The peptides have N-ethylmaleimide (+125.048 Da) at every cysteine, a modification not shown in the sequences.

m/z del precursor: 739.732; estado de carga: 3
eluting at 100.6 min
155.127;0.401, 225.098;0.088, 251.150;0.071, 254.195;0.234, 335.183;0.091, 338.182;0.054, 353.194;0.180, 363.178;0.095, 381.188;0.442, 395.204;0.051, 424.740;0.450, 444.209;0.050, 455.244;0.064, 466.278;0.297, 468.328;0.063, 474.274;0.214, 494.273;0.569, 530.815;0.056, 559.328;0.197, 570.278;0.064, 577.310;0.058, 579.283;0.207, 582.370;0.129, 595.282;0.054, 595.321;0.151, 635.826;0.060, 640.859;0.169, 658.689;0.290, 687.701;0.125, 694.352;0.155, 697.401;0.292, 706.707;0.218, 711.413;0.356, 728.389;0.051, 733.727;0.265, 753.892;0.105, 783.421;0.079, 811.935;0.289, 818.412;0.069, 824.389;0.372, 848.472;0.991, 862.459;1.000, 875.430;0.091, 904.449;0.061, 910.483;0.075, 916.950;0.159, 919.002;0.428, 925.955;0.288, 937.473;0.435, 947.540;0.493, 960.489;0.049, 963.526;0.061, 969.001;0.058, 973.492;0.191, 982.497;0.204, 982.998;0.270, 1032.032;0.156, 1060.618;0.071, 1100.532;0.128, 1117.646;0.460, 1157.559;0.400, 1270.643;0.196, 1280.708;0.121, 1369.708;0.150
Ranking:
1. VGSHITGGDLYGLVHENTLVK[Label:13C(6)15N(2)] [confident]
Calculated monoisotopic mass: 2216.1681 Da | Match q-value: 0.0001 | Protein match: V-type proton ATPase catalytic subunit A isoform 2 (Vha68-2, Q27331) | Location: 140-160 | Species: Drosophila melanogaster | Stretches of unproven order: G8-D9
Fragment assignments:
155.127;0.401 y1, 225.098;0.088 int. SH, 251.150;0.071 int. HI, 254.195;0.234 y2, 335.183;0.091 n/a, 338.182;0.054 int. SHI, 353.194;0.180 a4, 363.178;0.095 b4-H2O, 381.188;0.442 b4, 395.204;0.051 int. GSHI, 424.740;0.450 y7^2+, 444.209;0.050 n/a, 455.244;0.064 n/a, 466.278;0.297 a5, 468.328;0.063 y4, 474.274;0.214 y8^2+, 494.273;0.569 b5, 530.815;0.056 y9^2+, 559.328;0.197 y10^2+, 570.278;0.064 b12-H2O^2+, 577.310;0.058 b6-H2O, 579.283;0.207 b12^2+, 582.370;0.129 y5, 595.282;0.054 n/a, 595.321;0.151 b6, 635.826;0.060 b13^2+, 640.859;0.169 y11^2+, 658.689;0.290 y18^3+, 687.701;0.125 y19^3+, 694.352;0.155 n/a, 697.401;0.292 y12^2+, 706.707;0.218 y20^3+, 711.413;0.356 y6, 728.389;0.051 n/a, 733.727;0.265 precursor-H2O^3+, 753.892;0.105 b15^2+, 783.421;0.079 y14^2+, 811.935;0.289 y15^2+, 818.412;0.069 b16^2+, 824.389;0.372 b9, 848.472;0.991 y7, 862.459;1.000 y16^2+, 875.430;0.091 b17^2+, 904.449;0.061 n/a, 910.483;0.075 y17-NH3^2+, 916.950;0.159 b18-H2O^2+, 919.002;0.428 y17^2+, 925.955;0.288 b18^2+, 937.473;0.435 b10, 947.540;0.493 y8, 960.489;0.049 n/a, 963.526;0.061 n/a, 969.001;0.058 n/a, 973.492;0.191 b19-H2O^2+, 982.497;0.204 b19^2+, 982.998;0.270 b19^2+ isotope, 1032.032;0.156 b20^2+, 1060.618;0.071 y9, 1100.532;0.128 b11, 1117.646;0.460 y10, 1157.559;0.400 b12, 1270.643;0.196 b13, 1280.708;0.121 y11, 1369.708;0.150 b14

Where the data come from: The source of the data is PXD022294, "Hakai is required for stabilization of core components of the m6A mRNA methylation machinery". Sample origin: Drosophila melanogaster. Sample details: strain: S2R+; material: cells; silac mix: Hakai knockdown (heavy) vs lacZ control knockdown (light), forward. The digest was prepared with trypsin. The measurements used Q Exactive Plus as the mass spectrometer and HCD for fragmentation.